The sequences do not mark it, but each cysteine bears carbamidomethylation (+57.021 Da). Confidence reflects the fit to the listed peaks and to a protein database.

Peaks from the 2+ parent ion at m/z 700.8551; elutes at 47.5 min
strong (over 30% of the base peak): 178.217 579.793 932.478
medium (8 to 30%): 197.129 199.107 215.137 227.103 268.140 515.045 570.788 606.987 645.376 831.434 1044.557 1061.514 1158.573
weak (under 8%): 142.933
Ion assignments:
  579.793 y9²⁺
  932.478 y7
  1158.573 y9
  570.788 y9-H2O²⁺
  1061.514 y8
  227.103 int(PE)
  645.376 y4
  215.137 a2
  831.434 y6
  199.107 int(PE-CO)
Leading candidate: ELPETDADLK[GG]R
Certainty: 99%
Runners-up: none found
Modifications: a diglycine remnant of ubiquitin on K10; Formula: C58H97N17O23; Calculated monoisotopic mass: 1399.6943 Da; Precursor error: +0.9 ppm; Matched intensity: 67%; Cleavages seen: 5 of 10; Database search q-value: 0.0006; Measured neutral mass: 1399.696 Da; Residues whose order the peaks leave open: E1-L2, D6-A7, D8-R11

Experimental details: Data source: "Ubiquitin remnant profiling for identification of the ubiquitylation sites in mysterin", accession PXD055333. Taxon: Homo sapiens. Experimental condition: strain: HEK293T; material: cells; genotype: mysterin RING finger mutant (H4014N) overexpression; extract: K-ε-GG ubiquitin remnant peptide enrichment. Digestion enzyme: trypsin. Instrument = Orbitrap Fusion Lumos; fragmentation = HCD.